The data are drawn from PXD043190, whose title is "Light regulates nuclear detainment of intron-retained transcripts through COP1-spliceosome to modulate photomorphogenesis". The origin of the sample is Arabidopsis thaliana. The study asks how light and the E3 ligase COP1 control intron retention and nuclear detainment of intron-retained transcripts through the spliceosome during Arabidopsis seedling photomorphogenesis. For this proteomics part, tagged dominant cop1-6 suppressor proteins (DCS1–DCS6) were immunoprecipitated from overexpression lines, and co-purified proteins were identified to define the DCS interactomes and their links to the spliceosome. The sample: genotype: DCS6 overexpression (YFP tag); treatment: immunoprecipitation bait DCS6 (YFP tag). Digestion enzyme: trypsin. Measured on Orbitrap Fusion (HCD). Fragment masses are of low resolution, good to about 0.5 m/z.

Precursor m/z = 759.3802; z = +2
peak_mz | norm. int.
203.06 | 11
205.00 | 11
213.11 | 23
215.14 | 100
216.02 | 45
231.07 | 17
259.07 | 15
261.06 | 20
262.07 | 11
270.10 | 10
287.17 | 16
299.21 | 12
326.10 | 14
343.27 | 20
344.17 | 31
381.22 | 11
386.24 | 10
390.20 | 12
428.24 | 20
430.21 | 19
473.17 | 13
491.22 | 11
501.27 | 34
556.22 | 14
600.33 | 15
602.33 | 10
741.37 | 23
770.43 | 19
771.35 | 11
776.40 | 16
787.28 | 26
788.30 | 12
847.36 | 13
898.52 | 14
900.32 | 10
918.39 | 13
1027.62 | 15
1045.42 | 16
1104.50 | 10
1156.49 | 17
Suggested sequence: ETMEEQGLVASKPV
Probability: 0.99
Could also be: none
Mods: none
Molecular formula: C64H108N16O24S
Calculated mass: 1516.7443 Da
Precursor mass error: +1.0 ppm
Precursor neutral mass: 1516.746 Da
Order not fixed by the main ion series: E1-T2, G7-L8, P13-V14
Matched peaks: 203.06 is a(2), 213.11 is b(2)-H2O, 215.14 is y(2), 231.07 is b(2), 326.10 is y(3)-NH3, 343.27 is y(3), 344.17 is b(3)-H2O, 430.21 is y(4), 473.17 is b(4)-H2O, 491.22 is b(4), 501.27 is y(5), 600.33 is y(6), 602.33 is b(5)-H2O, 770.43 is y(8), 771.35 is y(8) M+1, 787.28 is b(7)-H2O, 788.30 is b(7)-H2O M+1, 898.52 is y(9), 900.32 is b(8)-H2O, 918.39 is b(8), 1027.62 is y(10), 1156.49 is y(11)